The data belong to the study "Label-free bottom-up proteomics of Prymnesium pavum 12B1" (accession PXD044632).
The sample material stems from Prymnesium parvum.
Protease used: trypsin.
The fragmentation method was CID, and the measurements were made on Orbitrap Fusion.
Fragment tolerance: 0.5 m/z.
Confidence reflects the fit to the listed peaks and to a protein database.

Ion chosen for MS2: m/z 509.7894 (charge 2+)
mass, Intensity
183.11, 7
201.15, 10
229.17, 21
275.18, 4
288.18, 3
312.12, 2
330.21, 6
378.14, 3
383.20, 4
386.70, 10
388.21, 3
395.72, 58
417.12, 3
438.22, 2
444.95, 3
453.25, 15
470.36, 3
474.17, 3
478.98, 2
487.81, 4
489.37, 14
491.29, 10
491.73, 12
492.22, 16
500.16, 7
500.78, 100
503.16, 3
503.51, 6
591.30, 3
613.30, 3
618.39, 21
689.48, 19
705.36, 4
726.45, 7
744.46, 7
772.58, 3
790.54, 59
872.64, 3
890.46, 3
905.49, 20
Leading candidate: IDTAETIKK
Conf.: almost certain
Lower-ranked matches: n/a
PTMs: none | Chemical formula: C44H79N11O16 | Calculated monoisotopic mass: 1017.5706 Da | Explained intensity: 80% | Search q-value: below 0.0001 | Residues the ladder does not order: none
Assignments: 275.18: y2+, 388.21: y3+, 489.37: y4+, 618.39: y5+, 689.48: y6+, 790.54: y7+, 395.72: y7++, 905.49: y8+, 453.25: y8++, 229.17: b2+, 330.21: b3+, 744.46: b7+, 872.64: b8+, 772.58: y7-H2O+, 386.70: y7-H2O++, 312.12: b3-H2O+, 383.20: b4-H2O+, 613.30: b6-H2O+, 726.45: b7-H2O+, 201.15: a2+, 500.78: precursor-H2O++